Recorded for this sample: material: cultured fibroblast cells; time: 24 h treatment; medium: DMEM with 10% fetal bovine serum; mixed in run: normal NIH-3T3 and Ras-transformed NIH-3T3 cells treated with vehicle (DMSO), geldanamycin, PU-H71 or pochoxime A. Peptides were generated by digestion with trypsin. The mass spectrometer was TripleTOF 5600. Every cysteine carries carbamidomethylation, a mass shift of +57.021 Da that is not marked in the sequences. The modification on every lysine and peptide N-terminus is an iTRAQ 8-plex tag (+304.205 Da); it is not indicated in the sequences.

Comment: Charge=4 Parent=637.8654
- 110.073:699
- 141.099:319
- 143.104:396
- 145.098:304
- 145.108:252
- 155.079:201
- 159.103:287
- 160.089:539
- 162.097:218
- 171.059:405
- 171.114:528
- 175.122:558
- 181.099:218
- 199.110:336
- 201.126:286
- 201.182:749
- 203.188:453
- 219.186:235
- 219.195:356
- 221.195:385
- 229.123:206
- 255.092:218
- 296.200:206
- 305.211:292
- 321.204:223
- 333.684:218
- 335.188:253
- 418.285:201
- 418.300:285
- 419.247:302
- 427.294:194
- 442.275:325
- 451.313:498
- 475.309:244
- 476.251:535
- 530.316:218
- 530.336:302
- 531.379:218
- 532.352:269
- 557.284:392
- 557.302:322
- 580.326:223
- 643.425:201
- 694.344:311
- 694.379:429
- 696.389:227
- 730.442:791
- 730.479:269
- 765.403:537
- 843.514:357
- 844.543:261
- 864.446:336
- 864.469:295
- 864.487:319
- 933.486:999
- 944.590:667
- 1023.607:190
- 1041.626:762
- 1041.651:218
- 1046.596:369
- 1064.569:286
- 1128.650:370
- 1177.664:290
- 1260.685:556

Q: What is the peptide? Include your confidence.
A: HDHAVSLLTAASPTISLLLER, 99%

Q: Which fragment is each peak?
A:
175.122 y1
530.336 y4
643.425 y5
730.442 y6
843.514 y7
944.590 y8
1041.626 y9
1128.650 y10
442.275 b1
557.302 b2
694.344 b3
765.403 b4
864.469 b5
476.251 b6++
1064.569 b7
1177.664 b8
1023.607 y9-H2O
933.486 b6-H2O
580.326 b8-H2O++
1260.685 b9-H2O
171.114 int AV
181.099 int PT-H2O
199.110 int PT
201.126 int SL
427.294 int ISLL
110.073 immonium H
305.211 intact tag

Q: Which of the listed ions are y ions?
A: y1, y4, y5, y6, y7, y8, y9 and y10.

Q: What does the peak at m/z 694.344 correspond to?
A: For m/z 694.344, the assignment is b3: the first 3 residues (HDH), charge 1+.

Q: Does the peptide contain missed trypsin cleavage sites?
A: Missed sites: 0.

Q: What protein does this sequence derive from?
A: Protein scribble homolog (Scrib, Q80U72), residues 914 to 934.